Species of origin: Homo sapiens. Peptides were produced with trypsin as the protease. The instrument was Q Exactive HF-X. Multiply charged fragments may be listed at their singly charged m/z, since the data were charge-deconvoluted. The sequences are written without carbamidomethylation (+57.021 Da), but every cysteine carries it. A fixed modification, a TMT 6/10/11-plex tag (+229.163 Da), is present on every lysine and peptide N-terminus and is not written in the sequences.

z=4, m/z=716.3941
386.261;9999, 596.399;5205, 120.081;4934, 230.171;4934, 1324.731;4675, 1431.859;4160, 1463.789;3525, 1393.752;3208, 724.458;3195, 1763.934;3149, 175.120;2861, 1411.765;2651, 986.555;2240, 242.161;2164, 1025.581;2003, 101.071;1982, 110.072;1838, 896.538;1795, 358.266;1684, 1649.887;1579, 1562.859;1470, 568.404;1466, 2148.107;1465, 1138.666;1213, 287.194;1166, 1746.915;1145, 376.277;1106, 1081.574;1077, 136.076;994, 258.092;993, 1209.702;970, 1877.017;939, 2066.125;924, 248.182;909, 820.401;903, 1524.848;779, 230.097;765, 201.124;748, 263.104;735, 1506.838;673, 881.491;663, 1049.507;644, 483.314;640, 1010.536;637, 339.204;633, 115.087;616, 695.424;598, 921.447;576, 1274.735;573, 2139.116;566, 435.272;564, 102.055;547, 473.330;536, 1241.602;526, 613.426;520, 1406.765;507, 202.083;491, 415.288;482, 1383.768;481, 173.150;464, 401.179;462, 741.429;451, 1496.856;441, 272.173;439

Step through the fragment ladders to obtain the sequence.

Precursor record: m/z 716.3941 | charge 4+ | neutral mass 2861.547 Da.

y ions read from the C-terminal end; the starting point is water plus a proton (19.018):
y1 175.120: +156.102 = R
y ion 820.401: +645.281 = a gap of unknown composition
y ion 921.447: +101.046 = T
y ion 1049.507: +128.060 = Q
y ion 1406.765: +357.258 = K(+229.16)
y ion 1463.789: +57.024 = G
y ion 1562.859: +99.070 = V
y ion 1649.887: +87.028 = S
y ion 1763.934: +114.047 = N
y ion 1877.017: +113.083 = L/I
y ion 2139.116: +262.099 = possibly D + F, or M + M
Last y -> MH+ (whole peptide): 723.44 = a gap of unknown composition

b series, N-terminal residue first, counted from a proton (1.007):
b1 287.194: +286.187 = G with the terminal +229.16
b2 386.261: +99.067 = V
b3 483.314: +97.053 = P
b4 596.399: +113.085 = L/I
b5 724.458: +128.059 = Q
b7 986.555: +262.097 = possibly D + F, or M + M

What the steps support is GVPLQ[262.097 Da]LNSVGKQT[645.281 Da]R; they leave the rest open. Mass does not tell L from I, so L stands for either.

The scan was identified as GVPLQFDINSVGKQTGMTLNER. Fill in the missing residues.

The gap of 262.097 is FD, calculated 262.095.
The gap of 645.281 is GMTLNE, calculated 645.279.
The peptide's calculated mass is 2861.548 Da.

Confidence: very high, 99%
Peak annotations: y1+ (175.12), y7+ (820.40), y8+ (921.45), y9+ (1049.51), y10+ (1406.77), y11+ (1463.79), y12+ (1562.86), y13+ (1649.89), y14+ (1763.93), y15+ (1877.02), y17+ (2139.12), b1+ (287.19), b2+ (386.26), b3+ (483.31), b4+ (596.40), b5+ (724.46), b7+ (986.56), y3-NH3+ (401.18), y14-NH3+ (1746.92), a2+ (358.27), a4+ (568.40), internal NS (202.08), internal FD (263.10), internal PLQ (339.20), internal GK (415.29), immonium Q (101.07), immonium E (102.06), immonium F (120.08), tag ion (230.17)